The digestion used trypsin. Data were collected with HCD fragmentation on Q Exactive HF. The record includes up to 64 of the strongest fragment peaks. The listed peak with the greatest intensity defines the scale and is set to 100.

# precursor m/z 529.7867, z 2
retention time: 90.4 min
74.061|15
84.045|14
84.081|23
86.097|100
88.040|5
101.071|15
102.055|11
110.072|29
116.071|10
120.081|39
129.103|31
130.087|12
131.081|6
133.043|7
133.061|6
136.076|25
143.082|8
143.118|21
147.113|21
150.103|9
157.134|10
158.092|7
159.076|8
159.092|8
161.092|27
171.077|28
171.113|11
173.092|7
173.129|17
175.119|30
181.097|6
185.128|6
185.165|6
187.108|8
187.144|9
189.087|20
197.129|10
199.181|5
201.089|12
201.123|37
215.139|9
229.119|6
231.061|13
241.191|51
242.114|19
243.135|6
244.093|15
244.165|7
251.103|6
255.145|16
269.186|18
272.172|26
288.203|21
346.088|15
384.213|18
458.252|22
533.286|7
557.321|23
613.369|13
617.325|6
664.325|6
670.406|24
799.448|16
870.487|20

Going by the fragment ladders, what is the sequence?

Charge 2+ and m/z 529.7867 put the neutral mass of the precursor at 1057.559 Da.

The y series goes from the C-terminus, and its starting value is water plus a proton (19.018):
y1 175.119: +156.101 = R
y2 272.172: +97.053 = P
y3 458.252: +186.080 = W
y4 557.321: +99.069 = V
y5 670.406: +113.085 = L/I
y6 799.448: +129.042 = E
y7 870.487: +71.039 = A
Step from the last y ion to MH+: 188.08 = possibly G + M, or S + T (order not shown)

Partial sequence: [188.08]AELVWPR. Leu and Ile weigh the same, so both are written L.

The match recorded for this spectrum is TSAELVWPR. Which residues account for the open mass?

188.08 Da is TS, whose residues add up to 188.080.
The peptide's calculated mass is 1057.556 Da.

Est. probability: 99%
Identified fragments:
mz,ion
74.06,a_1
84.05,Imm-E-H2O
86.10,Imm-L/I
102.06,Imm-E
158.09,y_1-NH3
159.09,Imm-W
161.09,a_2
171.08,b_2-H2O
175.12,y_1
189.09,b_2
242.11,b_3-H2O
255.15,y_2-NH3
272.17,y_2
458.25,y_3
557.32,y_4
670.41,y_5
799.45,y_6
870.49,y_7